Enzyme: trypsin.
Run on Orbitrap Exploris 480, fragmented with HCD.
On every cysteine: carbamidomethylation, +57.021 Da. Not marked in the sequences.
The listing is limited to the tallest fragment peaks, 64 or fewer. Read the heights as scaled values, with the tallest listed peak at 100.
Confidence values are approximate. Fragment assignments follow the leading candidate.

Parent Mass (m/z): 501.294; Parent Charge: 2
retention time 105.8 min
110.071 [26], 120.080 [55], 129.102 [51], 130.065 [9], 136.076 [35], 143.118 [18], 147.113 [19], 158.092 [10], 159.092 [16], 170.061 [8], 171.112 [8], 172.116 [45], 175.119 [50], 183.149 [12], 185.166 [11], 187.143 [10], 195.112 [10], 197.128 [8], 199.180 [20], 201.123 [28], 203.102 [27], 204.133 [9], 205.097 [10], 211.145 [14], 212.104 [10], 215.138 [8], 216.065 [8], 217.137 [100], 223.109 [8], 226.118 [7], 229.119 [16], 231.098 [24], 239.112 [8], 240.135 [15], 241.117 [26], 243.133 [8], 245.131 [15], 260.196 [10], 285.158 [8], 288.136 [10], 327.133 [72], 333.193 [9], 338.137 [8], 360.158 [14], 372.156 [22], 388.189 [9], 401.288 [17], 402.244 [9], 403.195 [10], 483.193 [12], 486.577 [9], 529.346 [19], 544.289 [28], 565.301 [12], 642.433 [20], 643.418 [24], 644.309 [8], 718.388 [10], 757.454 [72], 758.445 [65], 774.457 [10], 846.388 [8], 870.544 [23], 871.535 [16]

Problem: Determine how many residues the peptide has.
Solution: The peptide has 8 residues.

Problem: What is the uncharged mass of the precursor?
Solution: Taking the proton mass 1.00728 off the m/z and then multiplying by 2 gives 1000.573 Da.

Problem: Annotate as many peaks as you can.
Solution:
175.119  y1
401.288  y3
529.346  y4
642.433  y5
757.454  y6
870.544  y7
245.131  b2
360.158  b3
158.092  y1-NH3
217.137  a2

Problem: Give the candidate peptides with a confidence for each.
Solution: {"MLDIQLLR": 0.99}